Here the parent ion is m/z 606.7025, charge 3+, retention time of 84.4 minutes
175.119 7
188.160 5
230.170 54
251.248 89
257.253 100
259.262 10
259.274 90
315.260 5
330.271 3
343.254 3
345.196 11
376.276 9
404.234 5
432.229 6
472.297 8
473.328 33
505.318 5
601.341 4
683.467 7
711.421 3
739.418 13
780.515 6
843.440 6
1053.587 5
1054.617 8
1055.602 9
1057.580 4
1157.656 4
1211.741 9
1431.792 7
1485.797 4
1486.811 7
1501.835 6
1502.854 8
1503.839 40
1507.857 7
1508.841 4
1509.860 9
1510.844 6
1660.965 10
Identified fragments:
  230.170 whole tag
  315.260 a(1)
  343.254 b(1)
  376.276 y(1)
  472.297 b(2)
  505.318 y(2)
  601.341 b(3)
  843.440 b(5)
Best match: [TMT6plex]-IEEQNK[TMT6plex]LEK[TMT6plex]
ID confidence: 60%
Close rivals: [TMT6plex]-EIENQIK[TMT6plex]EK[TMT6plex] (prob. 30%)
Measured neutral mass: 1817.086 Da

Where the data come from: The sample was obtained from Mytilus galloprovincialis. Experimental condition: run type: fraction series; material: gills; mixed conditions: control, solvent control (acetone) and TDCPP 10 µg/L at 7 and 28 days; extract: high pH reversed-phase peptide fraction; fraction: fraction 4. Peptides were generated by digestion with trypsin. Spectrometer: LTQ Orbitrap Elite.